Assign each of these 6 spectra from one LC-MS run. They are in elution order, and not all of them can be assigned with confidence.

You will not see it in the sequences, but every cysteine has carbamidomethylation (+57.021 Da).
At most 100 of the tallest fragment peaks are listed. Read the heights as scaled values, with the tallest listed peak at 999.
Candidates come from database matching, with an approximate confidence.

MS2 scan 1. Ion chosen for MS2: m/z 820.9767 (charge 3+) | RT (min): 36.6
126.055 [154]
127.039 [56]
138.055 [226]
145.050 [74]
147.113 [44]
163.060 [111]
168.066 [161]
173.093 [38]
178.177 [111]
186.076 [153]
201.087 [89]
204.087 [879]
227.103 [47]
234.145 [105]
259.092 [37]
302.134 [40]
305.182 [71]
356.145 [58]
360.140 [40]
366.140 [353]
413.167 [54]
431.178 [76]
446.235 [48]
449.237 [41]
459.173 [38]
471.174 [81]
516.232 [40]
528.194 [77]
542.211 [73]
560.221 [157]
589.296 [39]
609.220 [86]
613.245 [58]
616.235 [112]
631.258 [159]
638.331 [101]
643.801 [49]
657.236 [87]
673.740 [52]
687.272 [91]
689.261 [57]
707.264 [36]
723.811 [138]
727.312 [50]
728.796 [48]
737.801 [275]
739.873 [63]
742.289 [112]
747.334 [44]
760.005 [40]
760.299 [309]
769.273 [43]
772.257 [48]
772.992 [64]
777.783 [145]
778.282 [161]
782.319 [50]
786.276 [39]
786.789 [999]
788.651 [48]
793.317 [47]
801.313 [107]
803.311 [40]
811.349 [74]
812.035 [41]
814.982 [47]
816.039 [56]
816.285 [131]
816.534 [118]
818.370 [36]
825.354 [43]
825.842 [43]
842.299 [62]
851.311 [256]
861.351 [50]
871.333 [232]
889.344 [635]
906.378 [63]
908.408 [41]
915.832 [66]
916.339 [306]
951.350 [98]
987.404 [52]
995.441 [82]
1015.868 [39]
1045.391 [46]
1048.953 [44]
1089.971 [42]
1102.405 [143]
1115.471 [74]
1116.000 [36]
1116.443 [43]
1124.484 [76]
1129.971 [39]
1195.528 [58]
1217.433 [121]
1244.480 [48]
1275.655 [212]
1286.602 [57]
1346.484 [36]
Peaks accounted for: 786.789 is y15++; 889.344 is b8; 760.299 is b7; 916.339 is y9; 737.801 is y15-H3PO4++; 851.311 is y16++; 871.333 is b8-H2O; 778.282 is y15-NH3++; 631.258 is b6; 560.221 is b5; 777.783 is y15-H2O++; 1102.405 is y11; 1217.433 is y12; 616.235 is y6; 742.289 is b7-H2O; 801.313 is y8; 234.145 is y2; 951.350 is y18++; 687.272 is y7; 201.087 is b2; 657.236 is internal PEEDGE; 609.220 is y12++; 471.174 is internal PEED; 528.194 is internal PEEDG; 431.178 is b4; 542.211 is b5-H2O; 305.182 is y3; 915.832 is y17++; 842.299 is y16-H2O++; 613.245 is b6-H2O; 356.145 is internal EEP; 413.167 is b4-H2O; 673.740 is y13++; 861.351 is a8; 1244.480 is b11; 227.103 is internal EP; 1045.391 is y10; 147.113 is y1; 449.237 is y5; 302.134 is b3; 360.140 is internal ETE; 1015.868 is y19++; 589.296 is y7-H3PO4; 173.093 is a2; 459.173 is internal EEAE; 259.092 is internal EE; 1346.484 is y13; 818.370 is y9-H3PO4
Ranked matches:
#1 AETEEAEEPEEDGEDNAS[Phospho]GSASK [95%]

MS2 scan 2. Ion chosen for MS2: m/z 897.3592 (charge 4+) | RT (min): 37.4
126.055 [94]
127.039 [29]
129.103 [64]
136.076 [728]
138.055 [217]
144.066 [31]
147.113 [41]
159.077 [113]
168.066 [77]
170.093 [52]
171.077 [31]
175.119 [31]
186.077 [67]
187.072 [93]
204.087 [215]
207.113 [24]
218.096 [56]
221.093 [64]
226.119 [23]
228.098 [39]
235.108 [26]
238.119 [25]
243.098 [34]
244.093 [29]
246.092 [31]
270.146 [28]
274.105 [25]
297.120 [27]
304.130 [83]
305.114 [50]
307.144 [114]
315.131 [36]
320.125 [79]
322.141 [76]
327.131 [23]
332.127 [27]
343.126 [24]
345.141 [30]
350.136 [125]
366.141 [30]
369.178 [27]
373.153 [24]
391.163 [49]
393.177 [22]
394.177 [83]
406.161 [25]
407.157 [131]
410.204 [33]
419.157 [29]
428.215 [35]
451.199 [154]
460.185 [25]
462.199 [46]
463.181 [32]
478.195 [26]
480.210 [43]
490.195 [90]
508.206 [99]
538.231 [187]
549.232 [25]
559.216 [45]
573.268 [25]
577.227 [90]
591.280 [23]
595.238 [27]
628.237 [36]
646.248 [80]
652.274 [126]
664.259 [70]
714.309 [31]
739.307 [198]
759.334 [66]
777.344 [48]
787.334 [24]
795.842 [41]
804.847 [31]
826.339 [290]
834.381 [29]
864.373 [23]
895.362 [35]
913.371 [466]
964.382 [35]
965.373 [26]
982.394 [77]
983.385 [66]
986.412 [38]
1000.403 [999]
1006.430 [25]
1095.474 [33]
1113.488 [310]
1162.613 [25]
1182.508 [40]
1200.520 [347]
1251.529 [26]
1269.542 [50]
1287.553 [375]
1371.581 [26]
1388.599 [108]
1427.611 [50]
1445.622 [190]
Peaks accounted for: 136.076 is Imm-Y; 1200.520 is y10; 218.096 is a2; 1182.508 is y10-H2O; 986.412 is y19++; 246.092 is b2; 175.119 is y1; 834.381 is y6; 1371.581 is y13; 1006.430 is y8
Ranked matches:
#1 NMYSGGENVQM[Oxidation]N[Deamidated]GDTPHDGGHGGGGHGDCEELQR [30%]
#2 NMYSGGEN[Deamidated]VQM[Oxidation]NGDTPHDGGHGGGGHGDCEELQR [5%]

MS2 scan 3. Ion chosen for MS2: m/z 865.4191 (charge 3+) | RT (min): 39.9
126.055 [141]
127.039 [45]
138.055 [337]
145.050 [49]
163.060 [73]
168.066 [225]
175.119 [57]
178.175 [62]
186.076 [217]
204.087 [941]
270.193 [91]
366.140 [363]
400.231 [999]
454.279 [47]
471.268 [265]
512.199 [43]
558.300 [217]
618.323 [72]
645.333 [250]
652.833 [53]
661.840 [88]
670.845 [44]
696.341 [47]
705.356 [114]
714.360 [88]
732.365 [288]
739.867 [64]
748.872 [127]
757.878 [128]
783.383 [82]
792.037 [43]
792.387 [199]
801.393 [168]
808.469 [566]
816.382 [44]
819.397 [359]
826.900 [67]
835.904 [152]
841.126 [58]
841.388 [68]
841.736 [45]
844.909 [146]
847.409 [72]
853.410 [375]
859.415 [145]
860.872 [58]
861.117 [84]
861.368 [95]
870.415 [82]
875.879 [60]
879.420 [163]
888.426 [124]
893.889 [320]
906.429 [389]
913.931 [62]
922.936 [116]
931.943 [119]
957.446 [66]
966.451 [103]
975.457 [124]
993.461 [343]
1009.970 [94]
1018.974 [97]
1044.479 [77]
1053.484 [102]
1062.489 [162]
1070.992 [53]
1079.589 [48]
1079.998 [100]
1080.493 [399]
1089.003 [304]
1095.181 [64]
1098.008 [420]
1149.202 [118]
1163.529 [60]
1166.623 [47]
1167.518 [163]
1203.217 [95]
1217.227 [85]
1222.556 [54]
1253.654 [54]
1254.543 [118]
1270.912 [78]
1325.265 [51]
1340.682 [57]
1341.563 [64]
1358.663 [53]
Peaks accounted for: 400.231 is y3; 808.469 is b8; 1098.008 is b24++; 1080.493 is y11; 906.429 is y9; 819.397 is y8; 993.461 is y10; 893.889 is y19++; 1089.003 is b24-H2O++; 732.365 is y7; 471.268 is y4; 645.333 is y6; 558.300 is y5; 792.387 is b17-H2O++; 801.393 is b17++; 1167.518 is y12; 879.420 is b19-H2O++; 1062.489 is b23++; 835.904 is b18-H2O++; 844.909 is b18++; 859.415 is precursor-H2O+++; 757.878 is b16++; 748.872 is b16-H2O++; 888.426 is b19++; 975.457 is b21++; 931.943 is b20++; 922.936 is b20-H2O++; 705.356 is b15-H2O++; 966.451 is b21-H2O++; 1053.484 is b23-H2O++; 1018.974 is b22++; 1009.970 is b22-H2O++; 270.193 is b2; 714.360 is b15++; 661.840 is b14-H2O++; 618.323 is b13-H2O++; 1340.682 is b14; 175.119 is y1; 1253.654 is b13; 1070.992 is y23++; 1079.589 is b11; 1166.623 is b12; 454.279 is b4; 670.845 is b14++
Ranked matches:
#1 RLPSGPSLPSSSSSSSSSSSSSSAPQR [90%]

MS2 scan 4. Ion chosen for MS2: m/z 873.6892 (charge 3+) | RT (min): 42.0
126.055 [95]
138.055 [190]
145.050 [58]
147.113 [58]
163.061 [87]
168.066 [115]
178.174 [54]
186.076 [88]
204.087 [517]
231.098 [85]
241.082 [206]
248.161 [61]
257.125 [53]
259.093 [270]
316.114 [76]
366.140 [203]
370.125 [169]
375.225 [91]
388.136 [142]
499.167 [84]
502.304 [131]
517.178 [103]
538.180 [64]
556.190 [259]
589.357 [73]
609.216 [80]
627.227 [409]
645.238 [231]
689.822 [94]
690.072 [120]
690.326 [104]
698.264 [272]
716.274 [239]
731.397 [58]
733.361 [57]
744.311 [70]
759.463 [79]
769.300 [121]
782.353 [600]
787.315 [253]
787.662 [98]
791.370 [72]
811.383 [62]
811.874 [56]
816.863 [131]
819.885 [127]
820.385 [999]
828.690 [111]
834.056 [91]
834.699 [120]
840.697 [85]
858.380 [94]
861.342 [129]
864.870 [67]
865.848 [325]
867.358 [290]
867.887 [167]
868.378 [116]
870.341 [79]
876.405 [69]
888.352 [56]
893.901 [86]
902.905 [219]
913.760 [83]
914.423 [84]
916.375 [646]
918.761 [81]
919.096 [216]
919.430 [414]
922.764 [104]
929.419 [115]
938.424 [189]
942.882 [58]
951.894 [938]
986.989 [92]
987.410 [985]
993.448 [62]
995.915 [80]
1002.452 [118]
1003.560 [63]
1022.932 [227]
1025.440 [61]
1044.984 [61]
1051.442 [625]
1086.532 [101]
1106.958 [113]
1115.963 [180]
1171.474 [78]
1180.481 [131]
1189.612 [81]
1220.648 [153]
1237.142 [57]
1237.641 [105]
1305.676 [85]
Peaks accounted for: 987.410 is y18++; 951.894 is y17++; 916.375 is y16++; 1051.442 is y20++; 782.353 is y14++; 627.227 is b6-H2O; 865.848 is y15++; 867.358 is precursor-H2O+++; 698.264 is b7-H2O; 259.093 is b2; 556.190 is b5-H2O; 787.315 is b8; 716.274 is b7; 645.238 is b6; 1022.932 is y19++; 902.905 is y17-H3PO4++; 241.082 is b2-H2O; 938.424 is y18-H3PO4++; 1115.963 is y21++; 370.125 is b3-H2O; 388.136 is b3; 816.863 is y15-H3PO4++; 1180.481 is y22++; 769.300 is b8-H2O; 1002.452 is y20-H3PO4++; 1106.958 is y21-H2O++; 517.178 is b4; 231.098 is a2; 840.697 is precursor-H3PO4+++; 499.167 is b4-H2O; 870.341 is b9-H2O; 1171.474 is y22-H2O++; 316.114 is internal EEG; 744.311 is y21+++; 248.161 is y2; 942.882 is y17-H2O++; 731.397 is y6; 147.113 is y1; 733.361 is y14-H3PO4++; 888.352 is b9
Ranked matches:
#1 EEEEGAAATS[Phospho]PPAEEAAS[Phospho]PEKETK at M+1 [99%]

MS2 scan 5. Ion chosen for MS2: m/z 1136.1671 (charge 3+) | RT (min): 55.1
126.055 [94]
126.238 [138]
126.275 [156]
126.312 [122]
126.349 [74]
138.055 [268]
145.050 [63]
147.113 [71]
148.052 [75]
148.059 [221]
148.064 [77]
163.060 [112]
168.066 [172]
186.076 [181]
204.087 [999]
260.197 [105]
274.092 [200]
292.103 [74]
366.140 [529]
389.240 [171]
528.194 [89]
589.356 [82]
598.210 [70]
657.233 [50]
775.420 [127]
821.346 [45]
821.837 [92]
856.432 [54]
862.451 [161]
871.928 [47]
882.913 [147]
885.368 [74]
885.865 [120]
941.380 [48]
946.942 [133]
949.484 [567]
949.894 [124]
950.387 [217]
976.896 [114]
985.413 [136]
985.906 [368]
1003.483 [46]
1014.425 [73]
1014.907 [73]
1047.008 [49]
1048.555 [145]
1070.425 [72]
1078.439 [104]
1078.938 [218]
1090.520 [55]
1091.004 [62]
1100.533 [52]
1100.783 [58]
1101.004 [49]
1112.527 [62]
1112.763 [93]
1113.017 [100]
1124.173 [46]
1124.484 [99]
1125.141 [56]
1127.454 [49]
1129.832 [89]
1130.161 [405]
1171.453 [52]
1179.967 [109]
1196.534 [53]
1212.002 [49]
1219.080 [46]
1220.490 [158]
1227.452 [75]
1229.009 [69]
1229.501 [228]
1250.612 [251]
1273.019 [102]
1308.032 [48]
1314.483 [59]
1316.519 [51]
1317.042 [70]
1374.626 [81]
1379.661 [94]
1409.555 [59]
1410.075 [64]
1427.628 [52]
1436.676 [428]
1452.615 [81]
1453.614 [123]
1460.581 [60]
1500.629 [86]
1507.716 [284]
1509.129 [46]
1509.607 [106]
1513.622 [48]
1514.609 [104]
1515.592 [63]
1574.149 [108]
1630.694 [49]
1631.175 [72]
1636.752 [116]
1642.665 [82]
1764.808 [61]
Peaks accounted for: 949.484 is y9; 1436.676 is y14; 1130.161 is precursor-H2O+++; 985.906 is b18++; 1507.716 is y15; 1250.612 is y12; 1229.501 is b23++; 1078.938 is b20++; 950.387 is b17++; 389.240 is y3; 862.451 is y8; 1220.490 is b23-H2O++; 882.913 is y17++; 1048.555 is y10; 946.942 is y18++; 775.420 is y7; 885.865 is b16++; 1636.752 is y16; 976.896 is b18-H2O++; 1179.967 is b22++; 1574.149 is b30++; 1509.607 is b29++; 260.197 is y2; 1514.609 is b14; 1273.019 is b24++; 1379.661 is y13; 821.837 is b15++; 1500.629 is b29-H2O++; 589.356 is y5; 1642.665 is b15; 1374.626 is y26++; 1227.452 is b11; 1014.425 is b19++; 1070.425 is b20-NH3++; 147.113 is y1; 1764.808 is y17; 1409.555 is b27++; 1314.483 is b12; 1090.520 is y21++; 1171.453 is b22-NH3++; 1316.519 is b25++; 1047.008 is y20++; 1127.454 is b21-H2O++; 1630.694 is b31++; 941.380 is b17-H2O++; 1308.032 is b25-NH3++; 1003.483 is y19++; 1219.080 is y23++
Ranked matches:
#1 GQDN[Deamidated]QDSSHQESSLQQEAGEDSVSSGETVELK [40%]
#2 GQ[Deamidated]DNQDSSHQESSLQQEAGEDSVSSGETVELK [30%]
#3 GQDNQ[Deamidated]DSSHQESSLQQEAGEDSVSSGETVELK [20%]
Positional isomers that this scan does not fully resolve.

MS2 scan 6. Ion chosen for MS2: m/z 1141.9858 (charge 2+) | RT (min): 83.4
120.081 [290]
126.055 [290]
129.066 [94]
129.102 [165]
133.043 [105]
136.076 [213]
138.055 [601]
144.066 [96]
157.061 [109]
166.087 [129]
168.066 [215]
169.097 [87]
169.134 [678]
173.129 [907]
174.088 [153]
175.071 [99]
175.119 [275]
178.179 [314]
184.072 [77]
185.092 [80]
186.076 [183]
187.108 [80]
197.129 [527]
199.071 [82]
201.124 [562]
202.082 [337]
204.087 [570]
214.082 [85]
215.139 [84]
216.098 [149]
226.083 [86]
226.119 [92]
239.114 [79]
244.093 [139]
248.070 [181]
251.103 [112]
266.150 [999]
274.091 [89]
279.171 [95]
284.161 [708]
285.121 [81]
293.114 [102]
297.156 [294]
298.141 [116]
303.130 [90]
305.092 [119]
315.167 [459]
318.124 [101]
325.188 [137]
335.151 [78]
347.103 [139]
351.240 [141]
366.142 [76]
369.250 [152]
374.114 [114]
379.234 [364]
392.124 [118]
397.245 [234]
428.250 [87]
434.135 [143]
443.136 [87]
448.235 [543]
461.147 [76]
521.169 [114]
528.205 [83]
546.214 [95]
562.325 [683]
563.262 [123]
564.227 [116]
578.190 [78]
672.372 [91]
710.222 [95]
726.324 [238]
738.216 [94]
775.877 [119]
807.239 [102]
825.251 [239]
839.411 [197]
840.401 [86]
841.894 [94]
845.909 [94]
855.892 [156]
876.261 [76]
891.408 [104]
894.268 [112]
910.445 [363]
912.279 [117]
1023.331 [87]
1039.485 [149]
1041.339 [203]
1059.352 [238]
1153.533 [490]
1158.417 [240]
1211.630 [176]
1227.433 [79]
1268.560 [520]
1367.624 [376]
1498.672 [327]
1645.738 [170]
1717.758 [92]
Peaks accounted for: 562.325 is y5; 120.081 is Imm-F; 1158.417 is b11; 825.251 is b8; 1059.352 is b10; 1041.339 is b10-H2O; 248.070 is b2; 166.087 is y1; 305.092 is b3; 392.124 is b4; 912.279 is b9; 374.114 is b4-H2O; 894.268 is b9-H2O; 133.043 is Imm-C(cam); 807.239 is b8-H2O; 279.171 is y2; 710.222 is b7; 672.372 is y6-H2O; 1227.433 is b12-H2O; 461.147 is b5-H2O
Ranked matches:
#1 SCGSSCADSFVSSSSSQPVSLF [50%]
#2 SCGSSCADSFVSSSSSQPVSIF [50%]
The sequence fits with Ile and with Leu.

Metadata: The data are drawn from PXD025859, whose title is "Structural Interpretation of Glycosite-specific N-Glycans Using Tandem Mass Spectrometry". Sample details: organism: Mus musculus; material: brain; treatment: untreated; extract: MAX glycopeptide enrichment. Proteins were cut into peptides with trypsin. The spectra come from Orbitrap Fusion Lumos, and fragmentation was by HCD.